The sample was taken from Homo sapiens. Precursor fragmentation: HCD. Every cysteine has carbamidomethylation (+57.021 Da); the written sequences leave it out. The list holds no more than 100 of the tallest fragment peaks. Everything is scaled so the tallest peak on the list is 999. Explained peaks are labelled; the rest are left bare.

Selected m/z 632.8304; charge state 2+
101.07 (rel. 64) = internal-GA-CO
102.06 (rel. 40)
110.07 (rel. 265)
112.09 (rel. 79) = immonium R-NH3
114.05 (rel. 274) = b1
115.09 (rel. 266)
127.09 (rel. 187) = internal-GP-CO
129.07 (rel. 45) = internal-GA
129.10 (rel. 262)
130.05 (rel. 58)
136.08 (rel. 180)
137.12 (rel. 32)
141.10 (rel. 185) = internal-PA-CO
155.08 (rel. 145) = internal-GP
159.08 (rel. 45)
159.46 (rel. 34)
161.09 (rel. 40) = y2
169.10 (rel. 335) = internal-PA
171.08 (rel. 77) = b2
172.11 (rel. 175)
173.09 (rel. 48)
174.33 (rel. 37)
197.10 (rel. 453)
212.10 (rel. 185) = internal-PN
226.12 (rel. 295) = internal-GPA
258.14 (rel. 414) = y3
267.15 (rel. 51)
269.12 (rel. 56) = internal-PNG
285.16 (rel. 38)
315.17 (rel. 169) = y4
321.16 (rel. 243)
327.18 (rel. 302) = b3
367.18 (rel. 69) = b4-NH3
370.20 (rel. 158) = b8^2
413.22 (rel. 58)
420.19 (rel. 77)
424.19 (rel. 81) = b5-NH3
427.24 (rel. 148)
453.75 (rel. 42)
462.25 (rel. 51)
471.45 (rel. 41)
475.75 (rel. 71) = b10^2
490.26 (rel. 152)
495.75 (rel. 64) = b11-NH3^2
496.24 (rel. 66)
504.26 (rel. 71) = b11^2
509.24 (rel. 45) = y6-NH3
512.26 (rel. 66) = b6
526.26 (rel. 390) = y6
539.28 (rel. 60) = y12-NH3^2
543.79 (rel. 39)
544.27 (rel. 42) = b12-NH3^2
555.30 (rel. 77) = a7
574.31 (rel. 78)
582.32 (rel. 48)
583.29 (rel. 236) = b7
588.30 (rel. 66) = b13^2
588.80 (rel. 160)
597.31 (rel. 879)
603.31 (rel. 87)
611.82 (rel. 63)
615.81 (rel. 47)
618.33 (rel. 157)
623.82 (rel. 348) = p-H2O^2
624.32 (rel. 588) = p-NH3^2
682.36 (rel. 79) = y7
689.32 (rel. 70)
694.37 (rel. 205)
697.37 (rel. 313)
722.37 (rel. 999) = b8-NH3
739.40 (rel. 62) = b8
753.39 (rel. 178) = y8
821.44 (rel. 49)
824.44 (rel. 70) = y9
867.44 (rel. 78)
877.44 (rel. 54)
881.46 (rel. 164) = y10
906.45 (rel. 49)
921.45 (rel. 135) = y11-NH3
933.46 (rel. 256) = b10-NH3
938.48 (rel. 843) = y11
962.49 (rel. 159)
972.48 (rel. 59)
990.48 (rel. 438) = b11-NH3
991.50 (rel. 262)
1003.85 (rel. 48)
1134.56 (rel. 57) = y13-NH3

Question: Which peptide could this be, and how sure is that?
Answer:
  [Acetyl]-AGRGGAARPNGPAA - very high, 99%

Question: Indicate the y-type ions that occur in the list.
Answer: y2, y3, y4, y6, y7, y8, y9, y10 and y11.

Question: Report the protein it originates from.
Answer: Ras-related protein Rab-5C (RAB5C, P51148), residues 2 to 15.

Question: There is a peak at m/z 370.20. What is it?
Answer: Assignment for m/z 370.20: b8^2, i.e. the first 8 residues (AGRGGAAR), charge 2+.

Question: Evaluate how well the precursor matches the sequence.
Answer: Computed m/z 632.8289, giving +2.4 ppm error.